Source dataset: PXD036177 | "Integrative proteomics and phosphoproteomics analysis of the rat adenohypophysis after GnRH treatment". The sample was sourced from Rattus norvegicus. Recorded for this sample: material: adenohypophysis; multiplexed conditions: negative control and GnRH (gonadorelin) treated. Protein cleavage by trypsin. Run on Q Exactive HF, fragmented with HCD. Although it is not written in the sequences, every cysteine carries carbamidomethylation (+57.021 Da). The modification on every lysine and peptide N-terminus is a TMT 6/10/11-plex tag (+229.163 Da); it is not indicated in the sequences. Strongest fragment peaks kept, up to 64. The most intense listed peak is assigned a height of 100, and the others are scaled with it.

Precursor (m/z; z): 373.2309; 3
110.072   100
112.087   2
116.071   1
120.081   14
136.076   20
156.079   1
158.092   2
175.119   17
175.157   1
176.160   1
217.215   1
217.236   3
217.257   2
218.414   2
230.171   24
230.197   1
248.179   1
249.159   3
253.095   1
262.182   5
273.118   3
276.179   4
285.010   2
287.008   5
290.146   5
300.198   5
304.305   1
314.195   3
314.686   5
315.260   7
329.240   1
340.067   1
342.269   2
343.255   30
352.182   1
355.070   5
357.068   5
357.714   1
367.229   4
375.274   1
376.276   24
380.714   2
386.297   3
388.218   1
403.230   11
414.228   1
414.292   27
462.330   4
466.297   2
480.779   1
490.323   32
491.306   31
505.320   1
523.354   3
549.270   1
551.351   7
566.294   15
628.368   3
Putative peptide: LFWVAPR (weak, 50%) or LM[Oxidation]RSLPR (very weak, 20%)
Observed mass: 1116.671 Da
Marked peaks for the first candidate:
b2+: 490.323
b1+: 343.255
cleaved tag: 230.171
y1+: 175.119
Imm-F: 120.081
a1+: 315.260
y5++: 314.686
p-H2O+++: 367.229
a2+: 462.330
y5+: 628.368
y1-NH3+: 158.092
Imm-R-NH3: 112.087
y6++: 388.218